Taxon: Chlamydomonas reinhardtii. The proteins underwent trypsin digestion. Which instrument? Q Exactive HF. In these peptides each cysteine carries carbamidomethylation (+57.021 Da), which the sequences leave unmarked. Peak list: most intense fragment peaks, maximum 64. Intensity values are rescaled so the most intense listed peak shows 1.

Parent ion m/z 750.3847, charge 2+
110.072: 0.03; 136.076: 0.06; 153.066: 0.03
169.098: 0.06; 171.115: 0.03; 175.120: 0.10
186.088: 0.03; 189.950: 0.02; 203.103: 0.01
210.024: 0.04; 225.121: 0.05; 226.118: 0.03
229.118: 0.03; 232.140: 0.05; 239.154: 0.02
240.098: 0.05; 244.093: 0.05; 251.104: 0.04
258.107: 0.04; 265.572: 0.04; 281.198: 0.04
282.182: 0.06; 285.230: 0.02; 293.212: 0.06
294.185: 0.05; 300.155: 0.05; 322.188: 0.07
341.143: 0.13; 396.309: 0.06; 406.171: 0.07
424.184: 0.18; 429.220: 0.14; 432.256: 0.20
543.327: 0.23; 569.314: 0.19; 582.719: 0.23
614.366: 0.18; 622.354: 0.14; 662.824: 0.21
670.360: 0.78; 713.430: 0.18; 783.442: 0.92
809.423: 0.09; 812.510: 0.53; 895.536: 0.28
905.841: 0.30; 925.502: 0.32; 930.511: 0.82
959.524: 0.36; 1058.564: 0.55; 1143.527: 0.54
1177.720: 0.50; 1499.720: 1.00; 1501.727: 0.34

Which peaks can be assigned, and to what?
y1 +R: 175.120
y2 +G: 232.140
y4 +TV: 432.256
y5 +H: 569.314
y6 +T: 670.360
y7 +I: 783.442
y8 +F: 930.511
y9 +Q: 1058.564
b4: 341.143
b5-H2O: 424.184
a3: 226.118
imm(H): 110.072

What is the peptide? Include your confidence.
(pyro)-QAASTQFITHTVGR
Estimated confidence: 99%

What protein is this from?
Uncharacterized protein (CHLRE_06g278350v5, A8J1W1), residues 260 to 273.

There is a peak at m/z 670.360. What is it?
The peak at m/z 670.360 belongs to y6, i.e. the last 6 residues (THTVGR), charge 1+.

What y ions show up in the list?
y1, y2, y4, y5, y6, y7, y8 and y9.